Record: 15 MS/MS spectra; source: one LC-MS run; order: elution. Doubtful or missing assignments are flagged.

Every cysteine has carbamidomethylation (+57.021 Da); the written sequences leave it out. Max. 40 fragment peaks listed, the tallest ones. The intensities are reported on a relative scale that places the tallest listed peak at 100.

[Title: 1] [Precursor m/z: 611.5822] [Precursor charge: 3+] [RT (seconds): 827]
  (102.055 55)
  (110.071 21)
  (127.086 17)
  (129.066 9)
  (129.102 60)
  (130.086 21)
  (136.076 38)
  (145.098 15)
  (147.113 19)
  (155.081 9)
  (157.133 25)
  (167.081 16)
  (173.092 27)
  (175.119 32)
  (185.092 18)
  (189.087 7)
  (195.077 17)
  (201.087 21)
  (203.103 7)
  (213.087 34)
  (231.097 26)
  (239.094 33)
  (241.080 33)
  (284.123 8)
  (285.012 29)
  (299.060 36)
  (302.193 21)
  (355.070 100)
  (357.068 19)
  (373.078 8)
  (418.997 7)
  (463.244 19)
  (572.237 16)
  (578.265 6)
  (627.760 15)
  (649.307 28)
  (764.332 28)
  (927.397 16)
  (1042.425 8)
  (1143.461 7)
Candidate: EEETAETDYDADKCR via the M+1 peak
Posterior probability: 99%
Calculated monoisotopic mass: 1830.7214 Da | Explained intensity: 35% | Backbone bonds with an ion: 8 of 14 | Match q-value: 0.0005
Fragment annotation: a1 (102.055), immonium Y (136.076), y1 (175.119), a2 (231.097), b2-H2O (241.080), y3 (463.244), y9++ (572.237), y4 (578.265), y10-H2O++ (627.760), y5 (649.307), y6 (764.332), y7 (927.397), y8 (1042.425), y9 (1143.461)

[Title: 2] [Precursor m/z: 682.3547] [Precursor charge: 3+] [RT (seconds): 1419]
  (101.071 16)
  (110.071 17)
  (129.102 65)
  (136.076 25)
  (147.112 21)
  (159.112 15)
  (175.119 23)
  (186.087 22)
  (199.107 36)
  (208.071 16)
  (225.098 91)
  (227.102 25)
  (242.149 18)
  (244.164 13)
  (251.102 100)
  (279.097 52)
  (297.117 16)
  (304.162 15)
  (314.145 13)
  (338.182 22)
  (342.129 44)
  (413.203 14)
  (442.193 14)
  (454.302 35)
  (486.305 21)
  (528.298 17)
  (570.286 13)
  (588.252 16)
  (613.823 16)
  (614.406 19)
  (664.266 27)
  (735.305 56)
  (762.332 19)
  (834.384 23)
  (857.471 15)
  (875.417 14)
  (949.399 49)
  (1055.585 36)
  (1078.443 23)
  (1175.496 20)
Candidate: DYLQGQIGNPTGADKPNKK via the M+1 peak
Posterior probability: 90%
Calculated monoisotopic mass: 2043.0385 Da | Explained intensity: 41% | Backbone bonds with an ion: 8 of 18 | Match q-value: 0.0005
Fragment annotation: immonium Q (101.071), y1-H2O (129.102), immonium Y (136.076), y1 (147.112), a2 (251.102), b2 (279.097), int(QGQ) (314.145), int(PTGAD) (442.193), y4 (486.305), y10++ (528.298), int(PTGADK) (570.286), y12++ (613.823), y5 (614.406), y8 (857.471), b8 (875.417), y10 (1055.585)

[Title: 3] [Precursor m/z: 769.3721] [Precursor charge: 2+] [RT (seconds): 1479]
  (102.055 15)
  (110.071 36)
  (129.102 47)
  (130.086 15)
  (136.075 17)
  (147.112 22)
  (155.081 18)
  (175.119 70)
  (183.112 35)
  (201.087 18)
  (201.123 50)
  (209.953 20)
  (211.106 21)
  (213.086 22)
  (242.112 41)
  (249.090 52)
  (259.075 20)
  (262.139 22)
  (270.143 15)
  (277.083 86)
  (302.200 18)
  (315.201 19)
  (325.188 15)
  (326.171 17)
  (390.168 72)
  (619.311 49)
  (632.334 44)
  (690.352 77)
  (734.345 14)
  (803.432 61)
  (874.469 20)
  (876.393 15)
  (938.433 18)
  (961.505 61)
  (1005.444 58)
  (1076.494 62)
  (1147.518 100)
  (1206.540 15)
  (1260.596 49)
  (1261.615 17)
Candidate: EVEAM(+15.99)SAIATASANR via the M+1 peak
Posterior probability: 90%
Calculated monoisotopic mass: 1535.7250 Da | Explained intensity: 29% | Backbone bonds with an ion: 6 of 14 | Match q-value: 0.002
Fragment annotation: a1 (102.055), y1 (175.119), a2 (201.123), b2-H2O (211.106), y6 (619.311), y7 (690.352), y8 (803.432), y9 (874.469), y10 (961.505)

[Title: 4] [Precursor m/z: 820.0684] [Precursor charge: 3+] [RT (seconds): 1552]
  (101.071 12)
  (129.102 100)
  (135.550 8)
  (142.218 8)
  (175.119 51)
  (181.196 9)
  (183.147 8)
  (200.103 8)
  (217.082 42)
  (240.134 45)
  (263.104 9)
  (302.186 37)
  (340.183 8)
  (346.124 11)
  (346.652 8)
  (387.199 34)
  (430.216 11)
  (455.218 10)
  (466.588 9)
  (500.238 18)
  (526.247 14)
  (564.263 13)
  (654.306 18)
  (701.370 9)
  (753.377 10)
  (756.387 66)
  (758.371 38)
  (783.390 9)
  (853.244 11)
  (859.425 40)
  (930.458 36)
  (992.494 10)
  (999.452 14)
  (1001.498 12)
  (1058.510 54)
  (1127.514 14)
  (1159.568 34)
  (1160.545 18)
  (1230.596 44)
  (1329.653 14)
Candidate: TDEKPIEDAQVATGAATGGEKPDR via the M+2 peak
Posterior probability: 99%
Calculated monoisotopic mass: 2455.1827 Da | Explained intensity: 66% | Backbone bonds with an ion: 14 of 23 | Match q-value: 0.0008
Fragment annotation: immonium Q (101.071), y1 (175.119), int(AQ) (200.103), b2 (217.082), int(PIE) (340.183), b3 (346.124), y3 (387.199), y8++ (430.216), b9++ (500.238), int(PIEDA) (526.247), b10++ (564.263), int(PIEDAQ) (654.306), y6 (701.370), y16-NH3++ (756.387), y7 (758.371), y8 (859.425), y9 (930.458), b9 (999.452), y10 (1001.498), y11 (1058.510), b10 (1127.514), y12 (1159.568), y13 (1230.596), y14 (1329.653)

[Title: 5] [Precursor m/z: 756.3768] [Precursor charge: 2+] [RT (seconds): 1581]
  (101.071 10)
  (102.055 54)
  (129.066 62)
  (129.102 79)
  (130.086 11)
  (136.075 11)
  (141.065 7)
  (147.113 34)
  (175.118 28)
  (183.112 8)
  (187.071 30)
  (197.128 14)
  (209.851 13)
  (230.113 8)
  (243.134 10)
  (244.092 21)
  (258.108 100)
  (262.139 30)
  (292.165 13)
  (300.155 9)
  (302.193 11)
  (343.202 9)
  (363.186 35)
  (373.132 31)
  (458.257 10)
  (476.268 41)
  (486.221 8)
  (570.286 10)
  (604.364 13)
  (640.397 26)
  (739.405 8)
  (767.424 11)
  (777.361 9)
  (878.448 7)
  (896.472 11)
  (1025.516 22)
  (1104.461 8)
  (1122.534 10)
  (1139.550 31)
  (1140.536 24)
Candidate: AGELNEEYKLTDK via the M+2 peak
Posterior probability: 98%
Calculated monoisotopic mass: 1508.7359 Da | Explained intensity: 81% | Backbone bonds with an ion: 11 of 12 | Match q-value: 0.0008
Fragment annotation: a2 (101.071), immonium E (102.055), b2 (129.066), y1-H2O (129.102), y1-NH3 (130.086), immonium Y (136.075), y1 (147.113), int(GE) (187.071), a3 (230.113), int(EL) (243.134), int(NE) (244.092), b3 (258.108), y2 (262.139), int(YK) (292.165), int(GEL) (300.155), y3 (363.186), int(NEE) (373.132), y4-H2O (458.257), y4 (476.268), int(ELNE) (486.221), y9++ (570.286), y5 (604.364), y6 (767.424), y7-H2O (878.448), y7 (896.472), y8 (1025.516), y9-NH3 (1122.534), y9 (1139.550)

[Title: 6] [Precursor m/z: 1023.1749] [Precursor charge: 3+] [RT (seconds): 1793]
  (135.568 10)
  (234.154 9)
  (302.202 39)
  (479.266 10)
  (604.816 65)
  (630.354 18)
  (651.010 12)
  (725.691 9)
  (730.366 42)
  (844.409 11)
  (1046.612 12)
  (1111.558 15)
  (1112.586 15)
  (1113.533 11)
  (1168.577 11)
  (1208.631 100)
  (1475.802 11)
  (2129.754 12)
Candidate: LTTGTRPPVEDQDTSTSAPPVANPQATADK via the M+2 peak
Posterior probability: 60%
Fragment annotation: y12++ (604.816), b6 (630.354), y7 (730.366), y8 (844.409), y11 (1111.558), b23++ (1168.577), y12 (1208.631)

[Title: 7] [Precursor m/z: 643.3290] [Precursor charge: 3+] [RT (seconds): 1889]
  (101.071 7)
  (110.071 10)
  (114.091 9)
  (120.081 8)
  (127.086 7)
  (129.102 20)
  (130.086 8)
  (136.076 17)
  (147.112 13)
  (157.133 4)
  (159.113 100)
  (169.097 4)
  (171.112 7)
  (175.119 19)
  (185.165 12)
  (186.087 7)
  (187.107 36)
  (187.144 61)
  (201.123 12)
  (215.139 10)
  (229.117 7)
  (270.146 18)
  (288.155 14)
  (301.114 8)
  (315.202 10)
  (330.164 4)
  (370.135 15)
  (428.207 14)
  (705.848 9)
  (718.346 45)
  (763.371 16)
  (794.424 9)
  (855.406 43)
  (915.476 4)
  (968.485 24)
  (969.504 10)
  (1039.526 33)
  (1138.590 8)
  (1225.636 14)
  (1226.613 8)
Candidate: SVTIDGQSVALHGQEQTR via the M+2 peak
Posterior probability: 99%
Calculated monoisotopic mass: 1924.9603 Da | Explained intensity: 76% | Backbone bonds with an ion: 10 of 17 | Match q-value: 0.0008
Fragment annotation: immonium Q (101.071), immonium H (110.071), a2 (159.113), b2-H2O (169.097), int(VA) (171.112), y1 (175.119), int(GQ) (186.087), b2 (187.107), int(TI-CO) (187.144), int(VT) (201.123), int(TI) (215.139), int(ID) (229.117), b3-H2O (270.146), b3 (288.155), int(DGQ) (301.114), int(TID) (330.164), y7++ (428.207), y6 (718.346), y14++ (763.371), y7 (855.406), y8 (968.485), y9 (1039.526), y10 (1138.590), y11 (1225.636)

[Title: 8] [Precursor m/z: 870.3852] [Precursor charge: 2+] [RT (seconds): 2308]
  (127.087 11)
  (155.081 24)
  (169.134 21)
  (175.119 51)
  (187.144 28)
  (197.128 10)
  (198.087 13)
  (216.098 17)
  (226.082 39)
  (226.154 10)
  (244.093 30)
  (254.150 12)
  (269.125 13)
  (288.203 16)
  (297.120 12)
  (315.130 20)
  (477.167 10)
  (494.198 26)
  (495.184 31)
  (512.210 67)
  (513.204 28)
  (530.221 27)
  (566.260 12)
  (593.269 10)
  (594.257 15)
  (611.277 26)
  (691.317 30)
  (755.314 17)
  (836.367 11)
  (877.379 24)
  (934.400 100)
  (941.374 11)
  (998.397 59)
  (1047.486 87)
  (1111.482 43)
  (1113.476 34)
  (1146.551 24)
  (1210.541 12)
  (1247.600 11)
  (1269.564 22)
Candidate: (+42.01)-SNANTVIGGEGGGFM(+15.99)DR
Posterior probability: 85%
Calculated monoisotopic mass: 1738.7581 Da | Explained intensity: 67% | Backbone bonds with an ion: 8 of 16 | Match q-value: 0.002
Fragment annotation: y1 (175.119), a2 (216.098), b2-H2O (226.082), b2 (244.093), b3-H2O (297.120), b3 (315.130), b5-H2O (512.210), b5 (530.221), b6-H2O (611.277), y7-CH4SO (691.317), y7 (755.314), y9-CH4SO (877.379), y10-CH4SO (934.400), y9 (941.374), y10 (998.397), y11-CH4SO (1047.486), y11 (1111.482), y12-CH4SO (1146.551), y12 (1210.541), y13-CH4SO (1247.600)

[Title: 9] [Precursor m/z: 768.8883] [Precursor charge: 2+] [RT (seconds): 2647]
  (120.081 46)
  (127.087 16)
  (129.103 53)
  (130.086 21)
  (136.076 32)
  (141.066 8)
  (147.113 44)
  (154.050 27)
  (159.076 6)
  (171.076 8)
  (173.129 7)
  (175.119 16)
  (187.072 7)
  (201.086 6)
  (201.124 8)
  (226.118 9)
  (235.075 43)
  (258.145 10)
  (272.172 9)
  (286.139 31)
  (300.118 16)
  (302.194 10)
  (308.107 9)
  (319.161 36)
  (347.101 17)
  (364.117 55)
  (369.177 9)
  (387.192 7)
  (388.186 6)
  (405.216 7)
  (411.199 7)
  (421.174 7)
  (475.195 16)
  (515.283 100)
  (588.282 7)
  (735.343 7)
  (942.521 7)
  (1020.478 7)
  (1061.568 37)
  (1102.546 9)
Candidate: ADVFCADKIPVGDK via the M+2 peak
Posterior probability: 99%
Calculated monoisotopic mass: 1533.7497 Da | Explained intensity: 55% | Backbone bonds with an ion: 7 of 13 | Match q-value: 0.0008
Fragment annotation: immonium F (120.081), y1-H2O (129.103), y1-NH3 (130.086), y1 (147.113), a2 (159.076), b2 (187.072), a3 (258.145), b3 (286.139), int(FC) (308.107), y3 (319.161), int(CAD) (347.101), int(PVGD) (369.177), int(CADK) (475.195), y5 (515.283), y9 (942.521), b9 (1020.478), y10 (1102.546)

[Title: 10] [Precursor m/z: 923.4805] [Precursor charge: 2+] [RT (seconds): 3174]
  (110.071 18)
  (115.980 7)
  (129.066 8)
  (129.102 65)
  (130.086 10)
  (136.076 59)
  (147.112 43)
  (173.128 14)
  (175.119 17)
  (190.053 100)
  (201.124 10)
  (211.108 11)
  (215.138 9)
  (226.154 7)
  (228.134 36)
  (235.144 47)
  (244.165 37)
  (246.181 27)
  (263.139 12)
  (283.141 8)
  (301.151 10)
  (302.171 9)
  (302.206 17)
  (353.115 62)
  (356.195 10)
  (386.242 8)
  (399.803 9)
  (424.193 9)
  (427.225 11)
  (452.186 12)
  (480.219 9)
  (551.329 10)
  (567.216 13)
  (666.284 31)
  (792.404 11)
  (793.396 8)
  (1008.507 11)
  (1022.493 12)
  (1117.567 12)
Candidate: VQQAVHEFLAM(+15.99)GGDVVK via the M+2 peak
Posterior probability: 70%
Fragment annotation: immonium H (110.071), y1-H2O (129.102), y1-NH3 (130.086), y1 (147.112), b2-NH3 (211.108), b2 (228.134), y2 (246.181), b3 (356.195), b4 (427.225), b7 (792.404)

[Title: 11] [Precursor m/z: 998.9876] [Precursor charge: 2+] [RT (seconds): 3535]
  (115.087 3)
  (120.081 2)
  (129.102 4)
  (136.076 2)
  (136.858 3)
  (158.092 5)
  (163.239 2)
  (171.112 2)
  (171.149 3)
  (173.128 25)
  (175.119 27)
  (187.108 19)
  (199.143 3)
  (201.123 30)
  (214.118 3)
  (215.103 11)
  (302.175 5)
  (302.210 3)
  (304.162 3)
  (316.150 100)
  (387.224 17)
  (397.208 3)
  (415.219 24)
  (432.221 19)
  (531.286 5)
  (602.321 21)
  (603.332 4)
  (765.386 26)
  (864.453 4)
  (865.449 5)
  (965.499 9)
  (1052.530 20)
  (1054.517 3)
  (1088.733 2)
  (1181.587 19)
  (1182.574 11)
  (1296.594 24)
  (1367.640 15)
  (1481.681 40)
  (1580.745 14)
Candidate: SLDVVNADESTVYAVQER via the M+2 peak
Posterior probability: 99%
Calculated monoisotopic mass: 1993.9593 Da | Explained intensity: 92% | Backbone bonds with an ion: 16 of 17 | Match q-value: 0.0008
Fragment annotation: immonium Y (136.076), y1-NH3 (158.092), int(AV) (171.112), int(VV-CO) (171.149), a2 (173.128), y1 (175.119), int(DV-CO) (187.108), int(VV) (199.143), b2 (201.123), int(VN) (214.118), int(DV) (215.103), y2 (304.162), b3 (316.150), a4 (387.224), b4-H2O (397.208), b4 (415.219), y3 (432.221), y4 (531.286), y5 (602.321), y6 (765.386), y7 (864.453), y7 M+1 (865.449), y8 (965.499), y9 (1052.530), y10 (1181.587), y11 (1296.594), y12 (1367.640), y13 (1481.681), y14 (1580.745)

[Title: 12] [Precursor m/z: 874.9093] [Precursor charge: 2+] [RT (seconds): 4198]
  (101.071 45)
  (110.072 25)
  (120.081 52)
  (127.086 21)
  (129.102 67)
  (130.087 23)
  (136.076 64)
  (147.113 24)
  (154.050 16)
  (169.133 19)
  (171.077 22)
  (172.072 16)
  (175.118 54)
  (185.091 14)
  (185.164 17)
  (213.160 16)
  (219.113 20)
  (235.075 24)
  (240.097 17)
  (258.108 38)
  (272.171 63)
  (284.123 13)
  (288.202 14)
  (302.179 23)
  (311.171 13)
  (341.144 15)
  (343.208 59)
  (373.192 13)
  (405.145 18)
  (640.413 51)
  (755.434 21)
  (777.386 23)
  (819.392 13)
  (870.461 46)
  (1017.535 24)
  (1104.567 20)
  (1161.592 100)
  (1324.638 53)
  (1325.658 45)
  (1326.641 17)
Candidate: STSM(+15.99)YGSFDDALLAPR via the M+2 peak
Posterior probability: 99%
Calculated monoisotopic mass: 1745.7931 Da | Explained intensity: 57% | Backbone bonds with an ion: 10 of 15 | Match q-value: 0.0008
Fragment annotation: immonium F (120.081), immonium Y (136.076), b2-H2O (171.077), y1 (175.118), int(SM(+15.99)) (235.075), b3-H2O (258.108), y2 (272.171), y3 (343.208), b4-H2O (405.145), y6 (640.413), y7 (755.434), y8 (870.461), y9 (1017.535), y10 (1104.567), y11 (1161.592), y12 (1324.638)

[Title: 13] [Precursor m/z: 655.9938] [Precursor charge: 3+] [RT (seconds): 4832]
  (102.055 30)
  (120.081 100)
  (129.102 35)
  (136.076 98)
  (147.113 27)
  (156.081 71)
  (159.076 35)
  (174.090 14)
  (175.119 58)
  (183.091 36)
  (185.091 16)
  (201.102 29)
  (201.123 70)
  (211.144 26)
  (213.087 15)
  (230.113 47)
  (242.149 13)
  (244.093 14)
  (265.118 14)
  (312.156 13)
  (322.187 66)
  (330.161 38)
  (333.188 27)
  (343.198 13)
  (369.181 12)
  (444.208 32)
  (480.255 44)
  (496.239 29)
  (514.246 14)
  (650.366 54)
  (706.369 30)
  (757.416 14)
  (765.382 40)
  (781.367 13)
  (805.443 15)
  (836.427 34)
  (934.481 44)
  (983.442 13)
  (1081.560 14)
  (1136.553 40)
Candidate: DPVTTPTSLSEADGLFASR via the M+2 peak
Posterior probability: 99%
Calculated monoisotopic mass: 1962.9535 Da | Explained intensity: 37% | Backbone bonds with an ion: 9 of 18 | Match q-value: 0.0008
Fragment annotation: immonium E (102.055), immonium F (120.081), y1 (175.119), a2 (185.091), b2 (213.087), int(ADG) (244.093), b3 (312.156), y3 (333.188), y4 (480.255), b5-H2O (496.239), b5 (514.246), y6 (650.366), y7 (765.382), b8-H2O (781.367), y8 (836.427)

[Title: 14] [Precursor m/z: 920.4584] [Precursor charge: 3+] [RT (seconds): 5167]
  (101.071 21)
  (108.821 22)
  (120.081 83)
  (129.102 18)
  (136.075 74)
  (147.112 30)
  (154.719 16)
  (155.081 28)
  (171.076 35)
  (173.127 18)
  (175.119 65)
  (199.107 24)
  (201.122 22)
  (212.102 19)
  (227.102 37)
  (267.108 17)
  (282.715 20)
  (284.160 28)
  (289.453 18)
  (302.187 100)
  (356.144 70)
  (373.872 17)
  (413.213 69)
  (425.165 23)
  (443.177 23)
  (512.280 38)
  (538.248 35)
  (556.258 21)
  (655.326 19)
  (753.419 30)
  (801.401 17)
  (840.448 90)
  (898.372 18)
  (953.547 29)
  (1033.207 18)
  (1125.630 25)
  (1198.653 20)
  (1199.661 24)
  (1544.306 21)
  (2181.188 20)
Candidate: STIPEESIVSSTDDTATALSAGIVHEK via the M+1 peak
Posterior probability: 90%
Calculated monoisotopic mass: 2757.3556 Da | Explained intensity: 40% | Backbone bonds with an ion: 7 of 26 | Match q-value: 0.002
Fragment annotation: y1-H2O (129.102), y1 (147.112), b2-H2O (171.076), b3-H2O (284.160), int(PEE) (356.144), y3 (413.213), int(PEES) (443.177), y4 (512.280), int(PEESI) (556.258), int(PEESIV) (655.326), y7 (753.419), y8 (840.448), y9 (953.547), y11 (1125.630)

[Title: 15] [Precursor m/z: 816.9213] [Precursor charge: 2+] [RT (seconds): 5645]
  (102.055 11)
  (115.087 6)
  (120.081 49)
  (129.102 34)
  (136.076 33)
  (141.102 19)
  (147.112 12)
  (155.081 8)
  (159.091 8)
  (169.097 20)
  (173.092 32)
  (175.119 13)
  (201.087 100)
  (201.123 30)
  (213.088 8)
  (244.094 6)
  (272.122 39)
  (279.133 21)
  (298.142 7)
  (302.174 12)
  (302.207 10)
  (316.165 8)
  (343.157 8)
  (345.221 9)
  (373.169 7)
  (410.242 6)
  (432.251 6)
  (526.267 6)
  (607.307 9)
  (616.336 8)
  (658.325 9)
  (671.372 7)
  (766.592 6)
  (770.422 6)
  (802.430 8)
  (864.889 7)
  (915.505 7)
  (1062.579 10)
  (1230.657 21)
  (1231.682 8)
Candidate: AEAEPAFLDNLIEAK via the M+2 peak
Posterior probability: 99%
Calculated monoisotopic mass: 1629.8250 Da | Explained intensity: 64% | Backbone bonds with an ion: 7 of 14 | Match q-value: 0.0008
Fragment annotation: immonium E (102.055), immonium F (120.081), y1-H2O (129.102), int(PA-CO) (141.102), y1 (147.112), int(PA) (169.097), a2 (173.092), b2 (201.087), y2-NH3 (201.123), b3 (272.122), int(PAF) (316.165), int(LDN) (343.157), y7 (802.430), y8 (915.505), y9 (1062.579), y11 (1230.657)

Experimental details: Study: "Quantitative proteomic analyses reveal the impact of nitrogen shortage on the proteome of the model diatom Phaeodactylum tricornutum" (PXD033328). Source organism: Phaeodactylum tricornutum. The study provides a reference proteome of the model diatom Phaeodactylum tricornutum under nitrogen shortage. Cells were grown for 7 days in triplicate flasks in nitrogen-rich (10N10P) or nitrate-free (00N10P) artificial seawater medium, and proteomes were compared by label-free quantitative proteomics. Experimental condition: strain: Pt1 CCMP2561; material: cells; time: 7 days. The digest was prepared with trypsin. The spectra come from Q Exactive HF, and fragmentation was by HCD.